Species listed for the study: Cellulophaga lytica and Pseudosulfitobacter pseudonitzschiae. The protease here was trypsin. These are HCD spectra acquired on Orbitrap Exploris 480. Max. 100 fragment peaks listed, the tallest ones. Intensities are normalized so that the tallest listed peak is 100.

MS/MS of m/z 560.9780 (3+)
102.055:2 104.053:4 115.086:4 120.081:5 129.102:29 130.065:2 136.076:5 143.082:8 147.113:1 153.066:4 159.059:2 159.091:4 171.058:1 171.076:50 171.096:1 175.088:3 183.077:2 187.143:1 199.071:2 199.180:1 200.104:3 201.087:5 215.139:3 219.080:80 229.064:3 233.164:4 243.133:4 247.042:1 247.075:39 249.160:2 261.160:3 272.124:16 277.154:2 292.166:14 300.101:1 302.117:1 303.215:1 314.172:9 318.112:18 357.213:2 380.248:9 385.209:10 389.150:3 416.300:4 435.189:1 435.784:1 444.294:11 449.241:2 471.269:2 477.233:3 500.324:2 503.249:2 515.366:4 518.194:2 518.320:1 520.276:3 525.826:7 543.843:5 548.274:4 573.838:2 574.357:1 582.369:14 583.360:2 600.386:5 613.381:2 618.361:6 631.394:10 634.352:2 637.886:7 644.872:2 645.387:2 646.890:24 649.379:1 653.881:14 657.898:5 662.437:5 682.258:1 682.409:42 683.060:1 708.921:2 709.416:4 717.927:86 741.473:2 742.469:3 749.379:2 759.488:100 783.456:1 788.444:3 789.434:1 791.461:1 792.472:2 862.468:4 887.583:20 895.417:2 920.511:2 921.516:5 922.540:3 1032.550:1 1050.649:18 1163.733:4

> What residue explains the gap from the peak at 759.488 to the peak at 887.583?
A gap of 128.095 fits lysine (K), residue mass 128.095.

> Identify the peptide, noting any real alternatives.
{"DMAAELYKPFVIRK": "firm, 99%"}

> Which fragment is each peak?
759.488 (y6), 717.927 (y12²⁺), 219.080 (a2), 682.409 (y11²⁺), 247.075 (b2), 129.102 (y1-H2O), 646.890 (y10²⁺), 887.583 (y7), 1050.649 (y8), 318.112 (b3), 272.124 (internal-AAE), 292.166 (internal-YK), 582.369 (y9²⁺), 444.294 (y7²⁺), 385.209 (internal-AAEL), 314.172 (internal-AEL), 380.248 (y6²⁺), 143.082 (internal-AA), 637.886 (y10-H2O²⁺), 525.826 (y8²⁺), 201.087 (internal-AE), 662.437 (y5), 136.076 (immonium Y), 120.081 (immonium F), 709.416 (y12-NH3²⁺), 115.086 (internal-AA-CO), 1163.733 (y9), 515.366 (y4), 104.053 (immonium M), 243.133 (internal-EL), 416.300 (y3), 389.150 (b4), 742.469 (y6-NH3), 229.064 (b2-H2O), 477.233 (internal-AELY), 215.139 (internal-EL-CO), 249.160 (internal-LY-CO), 518.194 (b5), 613.381 (internal-PFVIR), 708.921 (y12-H2O²⁺), 183.077 (internal-AE-H2O), 102.055 (immonium E), 277.154 (internal-LY), 783.456 (y13²⁺), 435.784 (y7-NH3²⁺), 303.215 (y2), 147.113 (y1), 300.101 (b3-H2O)

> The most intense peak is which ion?
It is y6 at m/z 759.488: the last 6 residues (PFVIRK), charge 1+.

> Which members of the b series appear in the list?
b2, b3, b4 and b5.

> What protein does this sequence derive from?
DNA-directed RNA polymerase subunit beta' (rpoC, F0RA29, Cellulophaga lytica), residues 388 to 401.

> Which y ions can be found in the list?
y1, y2, y3, y4, y5, y6, y7, y8, y9, y10, y11, y12 and y13.